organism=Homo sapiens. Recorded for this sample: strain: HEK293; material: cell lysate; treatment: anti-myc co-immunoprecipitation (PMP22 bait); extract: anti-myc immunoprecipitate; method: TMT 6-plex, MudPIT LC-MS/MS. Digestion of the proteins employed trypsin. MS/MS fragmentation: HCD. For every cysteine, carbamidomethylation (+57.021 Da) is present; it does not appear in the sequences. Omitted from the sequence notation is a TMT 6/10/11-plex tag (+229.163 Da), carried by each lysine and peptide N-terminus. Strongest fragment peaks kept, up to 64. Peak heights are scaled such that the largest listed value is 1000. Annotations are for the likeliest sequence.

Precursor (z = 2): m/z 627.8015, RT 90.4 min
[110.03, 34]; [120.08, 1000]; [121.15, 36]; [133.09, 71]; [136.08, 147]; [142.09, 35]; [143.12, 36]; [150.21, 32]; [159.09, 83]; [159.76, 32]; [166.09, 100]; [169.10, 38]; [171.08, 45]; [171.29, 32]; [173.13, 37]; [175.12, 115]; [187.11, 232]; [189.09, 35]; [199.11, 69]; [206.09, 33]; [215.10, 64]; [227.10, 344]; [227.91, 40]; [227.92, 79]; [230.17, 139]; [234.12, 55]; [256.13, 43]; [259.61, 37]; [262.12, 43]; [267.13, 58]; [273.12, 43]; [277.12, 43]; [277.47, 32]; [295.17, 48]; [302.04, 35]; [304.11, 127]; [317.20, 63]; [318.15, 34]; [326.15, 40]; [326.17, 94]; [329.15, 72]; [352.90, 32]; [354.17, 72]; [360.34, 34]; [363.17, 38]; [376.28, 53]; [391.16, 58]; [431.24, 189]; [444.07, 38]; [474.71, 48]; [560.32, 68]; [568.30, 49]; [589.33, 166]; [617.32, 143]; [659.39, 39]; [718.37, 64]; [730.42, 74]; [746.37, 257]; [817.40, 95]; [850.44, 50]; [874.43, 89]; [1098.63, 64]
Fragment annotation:
166.09 y1 +F
267.13 y2 +T
317.20 b1 +S
431.24 b2 +N
617.32 b3 +W
746.37 b4 +E
817.40 b5 +A
874.43 b6 +G
363.17 y3-H2O
589.33 a3
718.37 a4
120.08 imm F
159.09 imm W
230.17 tag ion
Suggested sequence: SNWEAGNTF (prob. 0.99)
PTMs: only the fixed ones
Monoisotopic mass: 1253.5880 Da
Intensity explained: 45%
Backbone bonds with an ion: 8 of 8
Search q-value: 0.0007
Peptide ends: one end was not made by the enzyme
Residues the ladder does not order: none